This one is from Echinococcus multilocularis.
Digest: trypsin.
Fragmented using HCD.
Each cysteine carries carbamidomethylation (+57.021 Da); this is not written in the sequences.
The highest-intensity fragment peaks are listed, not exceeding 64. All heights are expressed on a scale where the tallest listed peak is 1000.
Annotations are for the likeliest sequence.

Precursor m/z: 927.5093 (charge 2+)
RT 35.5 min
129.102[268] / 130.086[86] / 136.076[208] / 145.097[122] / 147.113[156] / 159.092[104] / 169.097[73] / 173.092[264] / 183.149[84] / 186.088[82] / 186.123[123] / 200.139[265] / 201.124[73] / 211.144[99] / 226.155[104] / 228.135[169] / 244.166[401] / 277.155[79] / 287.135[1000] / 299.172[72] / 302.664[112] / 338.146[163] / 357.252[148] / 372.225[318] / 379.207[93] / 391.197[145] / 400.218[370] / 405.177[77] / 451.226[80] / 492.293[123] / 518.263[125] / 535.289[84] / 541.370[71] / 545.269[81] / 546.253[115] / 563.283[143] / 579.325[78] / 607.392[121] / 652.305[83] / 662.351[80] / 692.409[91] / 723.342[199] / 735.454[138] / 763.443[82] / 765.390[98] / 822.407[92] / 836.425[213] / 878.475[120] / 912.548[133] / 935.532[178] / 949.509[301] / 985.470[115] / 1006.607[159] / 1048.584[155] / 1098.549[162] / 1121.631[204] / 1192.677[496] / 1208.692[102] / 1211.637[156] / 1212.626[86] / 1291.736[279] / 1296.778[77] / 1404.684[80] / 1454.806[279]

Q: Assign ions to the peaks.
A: 129.102 is y1-H2O | 130.086 is y1-NH3 | 136.076 is Y immonium | 145.097 is a2 | 147.113 is y1 | 173.092 is b2 | 183.149 is int. LP-CO | 186.088 is int. AN | 200.139 is int. NI-CO | 201.124 is int. SL | 211.144 is int. LP | 226.155 is y2-H2O | 228.135 is int. NI | 244.166 is y2 | 277.155 is int. IY | 287.135 is b3 | 299.172 is int. ANI | 357.252 is y3 | 372.225 is a4 | 379.207 is int. LGAH | 391.197 is int. NIY | 400.218 is b4 | 535.289 is a5 | 545.269 is b5-H2O | 546.253 is b5-NH3 | 563.283 is b5 | 607.392 is y5 | 662.351 is b6 | 735.454 is y7 | 1006.607 is y10 | 1121.631 is y11 | 1192.677 is y12 | 1291.736 is y13 | 1454.806 is y14

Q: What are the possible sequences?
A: TANIYVADASLGAHILPK
Estimated confidence: near certain

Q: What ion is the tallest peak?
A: The m/z 287.135 peak is b3, meaning the first 3 residues (TAN), charge 1+.

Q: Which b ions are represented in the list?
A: b2, b3, b4, b5 and b6.